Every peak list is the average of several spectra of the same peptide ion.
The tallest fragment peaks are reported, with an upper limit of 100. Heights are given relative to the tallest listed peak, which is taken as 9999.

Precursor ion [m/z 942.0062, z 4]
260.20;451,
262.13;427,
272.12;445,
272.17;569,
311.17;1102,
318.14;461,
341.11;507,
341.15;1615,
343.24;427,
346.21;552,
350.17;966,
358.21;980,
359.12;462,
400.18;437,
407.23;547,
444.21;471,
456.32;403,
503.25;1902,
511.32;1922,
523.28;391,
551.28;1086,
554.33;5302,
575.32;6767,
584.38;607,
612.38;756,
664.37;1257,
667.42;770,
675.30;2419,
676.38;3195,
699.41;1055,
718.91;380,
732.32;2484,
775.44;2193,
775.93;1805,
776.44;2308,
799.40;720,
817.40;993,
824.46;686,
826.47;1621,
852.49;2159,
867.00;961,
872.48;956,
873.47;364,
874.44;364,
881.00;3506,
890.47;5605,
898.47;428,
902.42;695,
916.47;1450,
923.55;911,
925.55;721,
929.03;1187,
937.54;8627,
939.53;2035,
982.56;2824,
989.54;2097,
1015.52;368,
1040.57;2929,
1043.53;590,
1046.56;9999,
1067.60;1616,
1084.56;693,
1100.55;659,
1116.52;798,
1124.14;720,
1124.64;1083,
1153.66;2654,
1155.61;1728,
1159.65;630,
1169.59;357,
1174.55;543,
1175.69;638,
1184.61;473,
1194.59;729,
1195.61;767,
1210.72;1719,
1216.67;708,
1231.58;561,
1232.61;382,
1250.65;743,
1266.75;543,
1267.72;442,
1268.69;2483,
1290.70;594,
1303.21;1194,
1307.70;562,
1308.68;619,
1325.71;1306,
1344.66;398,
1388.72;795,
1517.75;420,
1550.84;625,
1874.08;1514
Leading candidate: KITLQN(deam)GKLNVPEN(deam)PIIPYIEGDGIGVDVTPAM(ox)LK - 95%
Calculated monoisotopic mass: 3763.9958 Da
Backbone bonds with an ion: 19 of 34
Taxon: Escherichia coli
Ion assignments:
260.20,y2
272.12,int. GVD
311.17,int. NVP
343.24,b3
359.12,int. EGDG
407.23,y3
456.32,b4
503.25,int. PYIE
511.32,y5-CH4SO
575.32,y5
584.38,b5
612.38,y6-CH4SO
675.30,int. PYIEGD
676.38,y6
699.41,b6
718.91,b13 2+
775.44,y7
776.44,b14 2+
826.47,y8-CH4SO
890.47,y8
925.55,y9-CH4SO
929.03,b17-H2O 2+
982.56,y10-CH4SO
989.54,y9
1046.56,y10
1124.64,b20 2+
1159.65,y11
1210.72,b11
1216.67,y12
1388.72,y14
1517.75,y15

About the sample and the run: This sample is of Escherichia coli origin. The data were collected using HCD fragmentation.